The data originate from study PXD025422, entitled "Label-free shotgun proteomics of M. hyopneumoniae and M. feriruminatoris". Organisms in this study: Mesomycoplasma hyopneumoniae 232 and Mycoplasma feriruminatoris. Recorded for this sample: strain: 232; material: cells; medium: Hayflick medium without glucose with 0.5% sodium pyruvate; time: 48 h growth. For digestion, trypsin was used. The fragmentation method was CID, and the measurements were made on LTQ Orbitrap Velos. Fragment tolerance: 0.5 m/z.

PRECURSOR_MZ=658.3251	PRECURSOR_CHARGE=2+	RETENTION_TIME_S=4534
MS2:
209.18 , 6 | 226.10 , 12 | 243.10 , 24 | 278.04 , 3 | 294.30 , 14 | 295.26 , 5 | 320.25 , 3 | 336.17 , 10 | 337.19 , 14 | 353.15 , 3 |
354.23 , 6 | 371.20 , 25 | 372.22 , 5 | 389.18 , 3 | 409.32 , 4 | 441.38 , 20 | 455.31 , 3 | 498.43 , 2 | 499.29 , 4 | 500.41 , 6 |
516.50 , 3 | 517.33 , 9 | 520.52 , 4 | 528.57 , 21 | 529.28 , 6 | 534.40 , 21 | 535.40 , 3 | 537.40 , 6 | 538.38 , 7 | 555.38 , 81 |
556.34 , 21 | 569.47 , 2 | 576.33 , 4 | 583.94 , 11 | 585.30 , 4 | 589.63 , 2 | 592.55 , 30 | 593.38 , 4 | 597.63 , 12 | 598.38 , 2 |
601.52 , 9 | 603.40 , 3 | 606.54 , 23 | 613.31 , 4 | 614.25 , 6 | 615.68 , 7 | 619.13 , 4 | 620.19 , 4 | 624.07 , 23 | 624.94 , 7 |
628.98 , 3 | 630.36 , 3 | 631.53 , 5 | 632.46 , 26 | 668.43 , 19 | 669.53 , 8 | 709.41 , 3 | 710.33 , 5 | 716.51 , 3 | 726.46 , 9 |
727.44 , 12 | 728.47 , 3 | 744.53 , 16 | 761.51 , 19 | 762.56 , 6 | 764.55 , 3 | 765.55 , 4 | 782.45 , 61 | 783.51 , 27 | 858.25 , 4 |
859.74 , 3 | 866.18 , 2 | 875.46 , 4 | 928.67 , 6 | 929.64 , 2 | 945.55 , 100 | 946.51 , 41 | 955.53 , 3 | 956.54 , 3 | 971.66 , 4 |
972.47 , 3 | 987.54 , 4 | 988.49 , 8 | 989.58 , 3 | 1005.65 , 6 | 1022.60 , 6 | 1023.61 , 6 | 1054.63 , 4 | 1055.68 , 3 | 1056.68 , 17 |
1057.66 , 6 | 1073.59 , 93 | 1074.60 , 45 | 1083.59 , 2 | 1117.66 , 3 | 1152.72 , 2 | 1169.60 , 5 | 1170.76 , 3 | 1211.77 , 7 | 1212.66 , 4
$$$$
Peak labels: y2 at 294.30; y3 at 441.38; y4 at 555.38; y5 at 668.43; y6 at 782.45; y7 at 945.55; y8 at 1073.59; y9++ at 601.52; b2 at 243.10; b3 at 371.20; b4 at 534.40; b6 at 761.51; b7 at 875.46; b8 at 1022.60; b9 at 1169.60; y4-NH3 at 538.38; y6-NH3 at 765.55; b2-NH3 at 226.10; b3-H2O at 353.15; b3-NH3 at 354.23; b4-NH3 at 517.33; b5-H2O at 630.36; b3 13C at 372.22; b4 13C at 535.40; y4 13C at 556.34; y5 13C at 669.53; b6 13C at 762.56; y6 13C at 783.51; y7 13C at 946.51; y8 13C at 1074.60; b9 13C at 1170.76
Peptide call: NQQYNINFFK (almost certain)
Formula: C61H86N16O17; Monoisotopic mass: 1314.6357 Da; Protein match: ATPase dynein-related AAA domain-containing protein (mhp696, Q5ZZL2); Location: 191-200; Order taken from the database: none